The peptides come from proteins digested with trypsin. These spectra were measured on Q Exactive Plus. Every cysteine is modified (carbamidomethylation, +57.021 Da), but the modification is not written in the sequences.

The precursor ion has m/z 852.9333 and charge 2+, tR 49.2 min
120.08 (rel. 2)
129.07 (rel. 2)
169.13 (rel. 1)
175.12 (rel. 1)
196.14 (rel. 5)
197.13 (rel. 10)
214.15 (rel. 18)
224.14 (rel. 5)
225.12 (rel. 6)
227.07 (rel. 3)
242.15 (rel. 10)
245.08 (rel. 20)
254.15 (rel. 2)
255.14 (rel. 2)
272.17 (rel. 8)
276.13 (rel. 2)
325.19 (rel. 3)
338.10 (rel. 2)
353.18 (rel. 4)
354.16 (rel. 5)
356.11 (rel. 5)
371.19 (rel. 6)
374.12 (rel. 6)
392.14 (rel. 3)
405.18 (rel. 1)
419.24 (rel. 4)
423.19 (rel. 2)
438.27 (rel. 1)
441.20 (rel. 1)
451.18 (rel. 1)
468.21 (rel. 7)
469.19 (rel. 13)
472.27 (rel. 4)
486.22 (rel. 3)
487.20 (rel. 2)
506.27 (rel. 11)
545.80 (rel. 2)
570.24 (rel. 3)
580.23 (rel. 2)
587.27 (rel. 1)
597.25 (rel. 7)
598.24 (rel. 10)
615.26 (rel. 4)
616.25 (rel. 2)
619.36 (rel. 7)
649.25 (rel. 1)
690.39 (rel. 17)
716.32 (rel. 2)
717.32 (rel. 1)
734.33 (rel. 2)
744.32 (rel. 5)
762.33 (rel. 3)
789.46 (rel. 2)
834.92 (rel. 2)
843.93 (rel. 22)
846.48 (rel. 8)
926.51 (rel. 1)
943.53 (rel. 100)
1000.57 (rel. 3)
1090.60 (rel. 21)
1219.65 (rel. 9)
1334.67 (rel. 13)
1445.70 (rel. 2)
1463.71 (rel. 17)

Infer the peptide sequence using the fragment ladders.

Charge 2+ and m/z 852.9333 put the neutral mass of the precursor at 1703.852 Da.

y ions: C-terminus first, starting mass water plus a proton (19.018):
y1 175.12: +156.10 = R
y2 272.17: +97.05 = P
y3 419.24: +147.07 = F
y4 506.27: +87.03 = S
y5 619.36: +113.09 = L/I
y6 690.39: +71.03 = A
y7 789.46: +99.07 = V
y8 846.48: +57.02 = G
y9 943.53: +97.05 = P
y10 1090.60: +147.07 = F
y11 1219.65: +129.05 = E
y12 1334.67: +115.02 = D
y13 1463.71: +129.04 = E
Whole peptide (MH+) minus the last y ion: 241.15 = a gap consistent with L/I + Q

b ladder from the N-terminus, baseline proton = 1.007:
b2 242.15: +241.14 = a gap consistent with L/I + Q
b3 371.19: +129.04 = E
b4 486.22: +115.03 = D
b5 615.26: +129.04 = E
b6 762.33: +147.07 = F

Putting the steps together: [gap 241.14]EDEFPGVALSFPR. This is not a full sequence. Any L could be I.

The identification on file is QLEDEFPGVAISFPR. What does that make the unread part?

The gap of 241.14 is QL, calculated 241.143.
The peptide's calculated mass is 1703.852 Da.

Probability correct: 0.99
Labelled peaks: Imm-F 120.08, y1 175.12, a2 214.15, b2-H2O 224.14, b2-NH3 225.12, internal ED-H2O 227.07, b2 242.15, internal ED 245.08, internal PGV 254.15, y2-NH3 255.14, y2 272.17, internal PGVA 325.19, b3-H2O 353.18, b3-NH3 354.16, internal EDE-H2O 356.11, b3 371.19, internal EDE 374.12, internal DEF 392.14, y3 419.24, internal PGVAI 438.27, b4-H2O 468.21, b4-NH3 469.19, y9++ 472.27, b4 486.22, internal LEDE 487.20, y4 506.27, y10++ 545.80, a5 587.27, b5-H2O 597.25, b5-NH3 598.24, b5 615.26, y5 619.36, y6 690.39, a6 734.33, b6-H2O 744.32, b6 762.33, y7 789.46, p-H2O++ 843.93, y8 846.48, y9-NH3 926.51, y9 943.53, y10 1090.60, y11 1219.65, y12 1334.67, y13-H2O 1445.70, y13 1463.71